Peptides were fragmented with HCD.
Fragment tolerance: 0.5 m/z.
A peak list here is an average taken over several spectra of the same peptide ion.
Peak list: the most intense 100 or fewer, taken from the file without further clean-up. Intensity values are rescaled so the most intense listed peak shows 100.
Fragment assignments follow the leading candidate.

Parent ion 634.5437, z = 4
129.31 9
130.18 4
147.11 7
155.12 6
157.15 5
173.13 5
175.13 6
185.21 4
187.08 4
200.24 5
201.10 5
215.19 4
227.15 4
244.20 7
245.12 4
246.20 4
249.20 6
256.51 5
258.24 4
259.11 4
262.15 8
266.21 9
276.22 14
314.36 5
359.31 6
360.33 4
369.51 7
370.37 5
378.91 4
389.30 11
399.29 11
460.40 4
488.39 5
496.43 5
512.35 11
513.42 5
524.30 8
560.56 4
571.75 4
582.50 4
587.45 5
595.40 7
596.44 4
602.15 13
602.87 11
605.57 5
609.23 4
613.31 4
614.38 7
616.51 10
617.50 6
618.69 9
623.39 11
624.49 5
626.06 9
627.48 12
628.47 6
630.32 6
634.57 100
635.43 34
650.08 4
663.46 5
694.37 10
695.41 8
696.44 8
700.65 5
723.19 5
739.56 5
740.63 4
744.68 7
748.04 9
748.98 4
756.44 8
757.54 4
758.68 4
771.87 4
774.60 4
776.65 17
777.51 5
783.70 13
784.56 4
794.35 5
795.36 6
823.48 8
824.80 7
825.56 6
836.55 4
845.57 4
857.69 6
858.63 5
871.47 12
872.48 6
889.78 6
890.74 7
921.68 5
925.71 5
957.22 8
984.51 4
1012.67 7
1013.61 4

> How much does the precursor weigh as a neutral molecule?
It is 2534.146 Da, since (m/z − 1.00728) × 4 gives that value.

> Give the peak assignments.
157.15: y1-H2O, 175.13: y1, 262.15: y2, 266.21: b2, 314.36: y5^2, 378.91: y6^2, 399.29: y3, 512.35: y4, 524.30: b4, 623.39: b5, 624.49: b5 13C, 627.48: y5, 628.47: y5 13C, 630.32: precursor-H2O^4, 663.46: b12^2, 694.37: b6, 748.04: y13^2, 756.44: y6, 757.54: y6 13C, 774.60: y14-H2O^2, 776.65: b14^2, 783.70: y14^2, 823.48: b7, 871.47: y7, 872.48: y7 13C, 890.74: b16^2, 921.68: y16^2, 957.22: y17^2, 984.51: y8, 1012.67: b18^2

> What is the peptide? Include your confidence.
HQEEVAEM[Oxidation]AGRAPEIDEDLHSR (almost certain, 99%)

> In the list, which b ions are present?
b2, b4, b5, b6, b7, b12, b14, b16 and b18.

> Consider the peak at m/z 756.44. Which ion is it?
You are looking at y6 at m/z 756.44, which corresponds to the last 6 residues (EDLHSR), charge 1+.